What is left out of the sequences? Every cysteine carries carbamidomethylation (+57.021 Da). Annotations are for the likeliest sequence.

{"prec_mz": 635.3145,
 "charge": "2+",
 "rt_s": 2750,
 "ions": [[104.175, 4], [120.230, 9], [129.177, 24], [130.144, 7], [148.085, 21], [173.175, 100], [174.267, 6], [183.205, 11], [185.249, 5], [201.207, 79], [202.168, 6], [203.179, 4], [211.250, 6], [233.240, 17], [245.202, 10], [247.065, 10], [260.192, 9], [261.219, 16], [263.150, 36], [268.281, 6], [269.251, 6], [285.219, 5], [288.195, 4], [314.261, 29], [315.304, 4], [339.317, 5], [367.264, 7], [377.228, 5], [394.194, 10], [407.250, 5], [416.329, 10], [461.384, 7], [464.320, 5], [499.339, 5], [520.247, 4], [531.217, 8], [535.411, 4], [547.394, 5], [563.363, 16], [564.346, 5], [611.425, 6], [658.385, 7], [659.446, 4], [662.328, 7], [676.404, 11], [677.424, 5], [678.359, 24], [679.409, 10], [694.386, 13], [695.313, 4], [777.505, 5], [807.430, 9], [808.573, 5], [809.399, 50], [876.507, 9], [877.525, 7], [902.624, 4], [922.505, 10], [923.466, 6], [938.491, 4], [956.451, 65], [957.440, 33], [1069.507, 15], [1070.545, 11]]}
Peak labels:
876.507 → b8
1069.507 → y9
Top hit: SLIFMKGVMDE, 60% / something unlisted, 40%

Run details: Experimental condition: run type: standard. The data were collected using HCD fragmentation. The sample consists of synthetic peptides.